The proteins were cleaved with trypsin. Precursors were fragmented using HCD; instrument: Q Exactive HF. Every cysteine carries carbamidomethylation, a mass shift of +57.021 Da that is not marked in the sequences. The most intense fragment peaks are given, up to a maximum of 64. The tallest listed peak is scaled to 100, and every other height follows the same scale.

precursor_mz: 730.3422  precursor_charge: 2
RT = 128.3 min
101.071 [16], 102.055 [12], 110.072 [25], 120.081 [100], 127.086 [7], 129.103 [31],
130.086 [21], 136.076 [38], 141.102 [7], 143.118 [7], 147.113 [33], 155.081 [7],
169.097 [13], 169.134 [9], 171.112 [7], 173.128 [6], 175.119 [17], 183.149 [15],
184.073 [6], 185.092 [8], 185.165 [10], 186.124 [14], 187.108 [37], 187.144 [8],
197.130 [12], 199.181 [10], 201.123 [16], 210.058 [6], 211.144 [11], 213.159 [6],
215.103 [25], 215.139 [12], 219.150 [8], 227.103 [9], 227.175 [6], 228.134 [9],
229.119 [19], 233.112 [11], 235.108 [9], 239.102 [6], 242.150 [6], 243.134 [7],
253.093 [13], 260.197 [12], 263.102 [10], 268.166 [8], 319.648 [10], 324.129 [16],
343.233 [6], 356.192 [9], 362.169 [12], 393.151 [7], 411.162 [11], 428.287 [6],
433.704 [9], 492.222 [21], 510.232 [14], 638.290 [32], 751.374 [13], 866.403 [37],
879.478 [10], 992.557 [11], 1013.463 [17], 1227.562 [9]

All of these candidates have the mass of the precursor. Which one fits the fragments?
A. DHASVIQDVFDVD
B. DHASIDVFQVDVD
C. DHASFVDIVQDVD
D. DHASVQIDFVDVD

Result: D, DHASVQIDFVDVD. b and y ions that find a matching peak: 9 for A, 6 for B, 5 for C and 12 for D.

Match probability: 0.99
Fragment annotation: [(101.07, "Q immonium"), (110.07, "H immonium"), (120.08, "F immonium"), (215.10, "y2-H2O"), (233.11, "y2"), (253.09, "b2"), (319.65, "b6²⁺"), (324.13, "b3"), (362.17, "internal-DFV"), (393.15, "b4-H2O"), (411.16, "b4"), (433.70, "b8²⁺"), (492.22, "b5-H2O"), (510.23, "b5"), (638.29, "b6"), (751.37, "b7"), (866.40, "b8"), (1013.46, "b9"), (1227.56, "b11")]